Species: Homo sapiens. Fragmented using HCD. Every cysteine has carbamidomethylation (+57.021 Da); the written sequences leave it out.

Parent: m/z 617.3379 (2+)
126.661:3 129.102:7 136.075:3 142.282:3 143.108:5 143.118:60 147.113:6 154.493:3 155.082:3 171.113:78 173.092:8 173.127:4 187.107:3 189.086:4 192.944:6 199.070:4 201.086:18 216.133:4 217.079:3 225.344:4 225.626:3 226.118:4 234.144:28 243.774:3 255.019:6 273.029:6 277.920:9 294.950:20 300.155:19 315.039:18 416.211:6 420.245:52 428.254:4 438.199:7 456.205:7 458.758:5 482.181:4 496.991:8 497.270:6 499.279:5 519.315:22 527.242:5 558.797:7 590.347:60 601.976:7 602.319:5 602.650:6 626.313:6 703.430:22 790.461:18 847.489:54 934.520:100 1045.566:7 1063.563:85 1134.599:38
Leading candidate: VAESGSLAVSVSK
How sure: 99%
Modified residues: none | Elemental formula: C52H92N14O20 | Monoisotopic mass: 1232.6612 Da | Precursor error: +0.0 ppm | Matched intensity: 79% | Neutral mass: 1232.661 Da | Order taken from the database: S10-V11
Assigned peaks:
126.661 3 n/a
129.102 7 y1-H2O
136.075 3 n/a
142.282 3 n/a
143.108 5 n/a
143.118 60 a2
147.113 6 y1
154.493 3 n/a
155.082 3 n/a
171.113 78 b2
173.092 8 AE-CO internal
173.127 4 n/a
187.107 3 VS internal
189.086 4 n/a
192.944 6 n/a
199.070 4 n/a
201.086 18 AE internal
216.133 4 y2-H2O
217.079 3 n/a
225.344 4 n/a
225.626 3 n/a
226.118 4 n/a
234.144 28 y2
243.774 3 n/a
255.019 6 n/a
273.029 6 n/a
277.920 9 n/a
294.950 20 n/a
300.155 19 b3
315.039 18 n/a
416.211 6 n/a
420.245 52 y4
428.254 4 n/a
438.199 7 n/a
456.205 7 n/a
458.758 5 y10-H2O^2
482.181 4 n/a
496.991 8 n/a
497.270 6 n/a
499.279 5 n/a
519.315 22 y5
527.242 5 n/a
558.797 7 y12-H2O^2
590.347 60 y6
601.976 7 n/a
602.319 5 n/a
602.650 6 n/a
626.313 6 b7-H2O
703.430 22 y7
790.461 18 y8
847.489 54 y9
934.520 100 y10
1045.566 7 n/a
1063.563 85 y11
1134.599 38 y12